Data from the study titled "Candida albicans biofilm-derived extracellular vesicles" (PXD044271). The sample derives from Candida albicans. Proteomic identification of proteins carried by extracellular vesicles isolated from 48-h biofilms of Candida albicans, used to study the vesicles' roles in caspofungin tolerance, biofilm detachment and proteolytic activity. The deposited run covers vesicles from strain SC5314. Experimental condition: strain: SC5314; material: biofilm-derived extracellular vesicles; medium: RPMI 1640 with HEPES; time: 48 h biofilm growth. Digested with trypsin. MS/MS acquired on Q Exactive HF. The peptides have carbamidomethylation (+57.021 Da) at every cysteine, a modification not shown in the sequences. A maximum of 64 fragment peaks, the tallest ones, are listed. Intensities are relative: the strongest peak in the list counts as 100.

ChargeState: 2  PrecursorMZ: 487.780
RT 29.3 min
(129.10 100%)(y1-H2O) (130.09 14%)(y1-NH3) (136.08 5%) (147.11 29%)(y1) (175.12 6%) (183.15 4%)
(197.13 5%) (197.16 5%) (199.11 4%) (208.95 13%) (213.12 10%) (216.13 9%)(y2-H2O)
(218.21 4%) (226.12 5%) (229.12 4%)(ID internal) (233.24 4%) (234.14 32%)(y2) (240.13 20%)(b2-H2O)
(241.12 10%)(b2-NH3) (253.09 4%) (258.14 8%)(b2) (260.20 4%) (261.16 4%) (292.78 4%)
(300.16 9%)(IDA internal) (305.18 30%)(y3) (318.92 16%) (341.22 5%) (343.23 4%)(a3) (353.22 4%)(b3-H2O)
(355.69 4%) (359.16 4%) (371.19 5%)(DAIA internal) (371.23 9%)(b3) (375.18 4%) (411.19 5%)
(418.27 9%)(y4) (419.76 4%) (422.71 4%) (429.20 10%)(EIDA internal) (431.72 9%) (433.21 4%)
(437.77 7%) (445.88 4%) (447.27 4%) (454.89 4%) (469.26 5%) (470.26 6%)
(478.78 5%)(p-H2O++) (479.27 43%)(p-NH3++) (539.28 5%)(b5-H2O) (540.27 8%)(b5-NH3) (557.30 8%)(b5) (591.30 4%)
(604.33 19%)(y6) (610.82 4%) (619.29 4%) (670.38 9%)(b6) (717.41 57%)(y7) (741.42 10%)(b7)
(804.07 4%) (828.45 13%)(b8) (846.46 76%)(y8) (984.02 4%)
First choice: KEIDAIASK 0.99
PTMs: none | Elemental formula: C42H75N11O15 | Monoisotopic mass: 973.5444 Da | Share of listed intensity explained: 75% | Cleavages seen: 7 of 8 | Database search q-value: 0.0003 | Neutral mass: 973.545 Da